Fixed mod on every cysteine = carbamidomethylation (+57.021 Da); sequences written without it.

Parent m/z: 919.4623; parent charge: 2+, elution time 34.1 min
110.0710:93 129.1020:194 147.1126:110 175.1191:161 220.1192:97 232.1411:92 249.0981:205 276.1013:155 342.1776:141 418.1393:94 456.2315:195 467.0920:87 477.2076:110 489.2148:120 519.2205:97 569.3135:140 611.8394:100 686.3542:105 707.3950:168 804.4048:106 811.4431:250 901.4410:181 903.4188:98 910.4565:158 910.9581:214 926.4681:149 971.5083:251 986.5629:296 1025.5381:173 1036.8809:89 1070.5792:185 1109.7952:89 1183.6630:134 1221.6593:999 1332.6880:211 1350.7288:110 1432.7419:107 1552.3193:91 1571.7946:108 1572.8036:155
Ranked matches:
#1 VNQM(+15.99)QPVVDEIISHGR - near certain
Calculated mass: 1836.9152 Da
Precursor error: -2.8 ppm
From protein: Biosynthetic arginine decarboxylase (speA, A0A246EVF7)
Residues whose order the peaks leave open: V1-Q3, P6-V7, E10-I11, S13-H14
Annotation:
110.0710 93 Imm-H
129.1020 194 ?
147.1126 110 ?
175.1191 161 y1
220.1192 97 ?
232.1411 92 y2
249.0981 205 ?
276.1013 155 internal-QM(+15.99)
342.1776 141 b3
418.1393 94 ?
456.2315 195 y4
467.0920 87 ?
477.2076 110 ?
489.2148 120 b4
519.2205 97 ?
569.3135 140 y5
611.8394 100 ?
686.3542 105 ?
707.3950 168 ?
804.4048 106 ?
811.4431 250 y7
901.4410 181 ?
903.4188 98 ?
910.4565 158 parent-H2O++
910.9581 214 parent-NH3++
926.4681 149 y8
971.5083 251 ?
986.5629 296 ?
1025.5381 173 y9
1036.8809 89 ?
1070.5792 185 ?
1109.7952 89 ?
1183.6630 134 ?
1221.6593 999 y11
1332.6880 211 y12-NH3
1350.7288 110 ?
1432.7419 107 ?
1552.3193 91 ?
1571.7946 108 ?
1572.8036 155 ?

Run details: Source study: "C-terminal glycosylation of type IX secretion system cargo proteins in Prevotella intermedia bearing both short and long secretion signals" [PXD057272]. The sample analysed here came from Prevotella intermedia ATCC 25611 = DSM 20706. The protease used was trypsin. The data come from Orbitrap Fusion Lumos.